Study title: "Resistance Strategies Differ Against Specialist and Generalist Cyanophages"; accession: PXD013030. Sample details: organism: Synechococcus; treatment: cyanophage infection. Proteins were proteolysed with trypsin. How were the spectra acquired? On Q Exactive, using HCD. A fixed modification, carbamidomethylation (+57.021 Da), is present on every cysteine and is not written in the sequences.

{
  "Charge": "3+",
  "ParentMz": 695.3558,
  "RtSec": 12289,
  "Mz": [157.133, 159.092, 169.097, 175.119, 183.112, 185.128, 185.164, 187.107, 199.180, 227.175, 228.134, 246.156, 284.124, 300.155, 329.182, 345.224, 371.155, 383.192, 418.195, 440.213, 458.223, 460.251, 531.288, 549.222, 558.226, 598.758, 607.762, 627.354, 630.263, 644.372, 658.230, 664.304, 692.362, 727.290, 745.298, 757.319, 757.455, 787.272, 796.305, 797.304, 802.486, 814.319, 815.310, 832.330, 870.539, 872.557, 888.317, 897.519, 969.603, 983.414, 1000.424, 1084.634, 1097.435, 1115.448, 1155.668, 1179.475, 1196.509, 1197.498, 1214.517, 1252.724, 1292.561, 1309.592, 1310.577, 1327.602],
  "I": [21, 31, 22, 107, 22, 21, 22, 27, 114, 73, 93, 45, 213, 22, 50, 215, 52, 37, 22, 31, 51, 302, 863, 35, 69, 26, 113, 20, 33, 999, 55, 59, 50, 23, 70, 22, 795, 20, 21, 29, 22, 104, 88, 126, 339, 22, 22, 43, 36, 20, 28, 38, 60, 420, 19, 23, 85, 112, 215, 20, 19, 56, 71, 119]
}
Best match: LNTEGDDSPADVLILADVAR
Chance of being right: 0.99
Mods: none
Formula: C88H146N24O34
Error: +1.1 ppm
Explained intensity: 88%
Bond coverage: 16 of 19
Order taken from the database: L1-N2, G5-D7
Fragment annotation: 157.13 = LA-28 internal | 169.10 = PA internal | 175.12 = y1 | 185.13 = LA internal | 199.18 = LI-28 internal | 227.18 = LI internal | 228.13 = b2 | 246.16 = y2 | 284.12 = PAD internal | 300.16 = LAD internal | 329.18 = b3 | 345.22 = y3 | 371.16 = DSPA internal | 383.19 = PADV internal | 440.21 = b4-18 | 458.22 = b4 | 460.25 = y4 | 531.29 = y5 | 644.37 = y6 | 727.29 = b7-18 | 745.30 = b7 | 757.46 = y7 | 814.32 = b8-18 | 815.31 = b8-17 | 832.33 = b8 | 870.54 = y8 | 969.60 = y9 | 1000.42 = b10 | 1084.63 = y10 | 1097.44 = b11-18 | 1115.45 = b11 | 1155.67 = y11 | 1196.51 = b12-18 | 1197.50 = b12-17 | 1214.52 = b12 | 1252.72 = y12 | 1309.59 = b13-18 | 1310.58 = b13-17 | 1327.60 = b13